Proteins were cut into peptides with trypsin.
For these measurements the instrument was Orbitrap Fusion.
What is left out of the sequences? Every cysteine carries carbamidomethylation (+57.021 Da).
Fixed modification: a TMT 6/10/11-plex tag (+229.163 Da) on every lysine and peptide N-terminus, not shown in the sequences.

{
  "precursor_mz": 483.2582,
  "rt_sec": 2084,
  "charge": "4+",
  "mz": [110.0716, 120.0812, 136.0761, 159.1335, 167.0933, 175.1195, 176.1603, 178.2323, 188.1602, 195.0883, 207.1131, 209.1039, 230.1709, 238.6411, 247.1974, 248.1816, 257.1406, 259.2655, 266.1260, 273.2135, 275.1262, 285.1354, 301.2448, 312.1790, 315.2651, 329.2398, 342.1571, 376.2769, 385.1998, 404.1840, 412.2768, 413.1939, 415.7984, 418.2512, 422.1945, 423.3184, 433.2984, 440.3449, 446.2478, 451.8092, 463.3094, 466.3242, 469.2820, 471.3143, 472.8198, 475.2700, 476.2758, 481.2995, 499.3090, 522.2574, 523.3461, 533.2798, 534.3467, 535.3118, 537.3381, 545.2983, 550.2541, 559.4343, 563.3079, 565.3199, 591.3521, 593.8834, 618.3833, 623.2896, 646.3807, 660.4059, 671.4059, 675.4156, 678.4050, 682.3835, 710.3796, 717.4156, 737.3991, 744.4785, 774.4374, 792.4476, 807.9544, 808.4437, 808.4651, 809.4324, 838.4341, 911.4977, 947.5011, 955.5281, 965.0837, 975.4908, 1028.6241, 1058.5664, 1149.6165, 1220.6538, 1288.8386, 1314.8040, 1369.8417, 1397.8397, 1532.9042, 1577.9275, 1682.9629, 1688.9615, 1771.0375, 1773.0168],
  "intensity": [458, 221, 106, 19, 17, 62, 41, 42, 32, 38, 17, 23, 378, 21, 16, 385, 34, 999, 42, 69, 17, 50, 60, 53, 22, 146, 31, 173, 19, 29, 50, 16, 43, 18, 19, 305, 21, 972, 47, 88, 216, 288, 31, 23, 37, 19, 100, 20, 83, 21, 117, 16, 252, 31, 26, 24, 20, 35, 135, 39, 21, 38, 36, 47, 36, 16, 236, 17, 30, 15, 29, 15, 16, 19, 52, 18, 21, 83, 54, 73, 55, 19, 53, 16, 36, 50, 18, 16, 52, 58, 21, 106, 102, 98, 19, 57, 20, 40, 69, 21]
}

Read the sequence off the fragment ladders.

The precursor's neutral mass is 1929.004 Da, given m/z 483.2582 and charge 4+.

y ions, from the C-terminus, starting at water plus a proton (19.018):
y1 376.2769: +357.2591 = K(+229.16)
y2 463.3094: +87.0325 = S
y3 534.3467: +71.0373 = A
y4 671.4059: +137.0592 = H
y5 808.4651: +137.0592 = H
y6 955.5281: +147.0630 = F
y8 1149.6165: +194.0884 = a gap that may be G + H, or P + P (this step gives no order)
y9 1220.6538: +71.0373 = A
Going from the last y ion to the whole peptide (MH+): 709.36 = an unassigned stretch

We read the b series from the N-terminus, starting from a proton (1.007):
b1 329.2398: +328.2325 = V with the terminal +229.16
b2 476.2758: +147.0360 = M(+15.99)
b3 563.3079: +87.0321 = S
b4 710.3796: +147.0717 = F
b? 838.4341: +128.0545 = a gap that may be Q, or A + G (this step gives no order)
b? 975.4908: +137.0567 = H

Joining the ladders at b 838.4341 and y 1149.6165: 57.03 = G

It matches VM[+15.9949]SFAGHFHHASK, which is 1929.009 Da by calculation.

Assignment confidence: 0.99
Fragment assignments:
110.0716	Imm-H
120.0812	Imm-F
230.1709	intact tag
266.1260	int AGH
301.2448	a1
329.2398	b1
342.1571	int GHF
376.2769	y1
412.2768	b2-CH4SO
413.1939	int FAGH
422.1945	int HFH
463.3094	y2
476.2758	b2
499.3090	b3-CH4SO
534.3467	y3
535.3118	a3
545.2983	b3-H2O
563.3079	b3
646.3807	b4-CH4SO
671.4059	y4
682.3835	a4
710.3796	b4
717.4156	b5-CH4SO
774.4374	b6-CH4SO
808.4651	y5
838.4341	b6
911.4977	b7-CH4SO
947.5011	a7
955.5281	y6
975.4908	b7
1058.5664	b8-CH4SO
1149.6165	y8
1220.6538	y9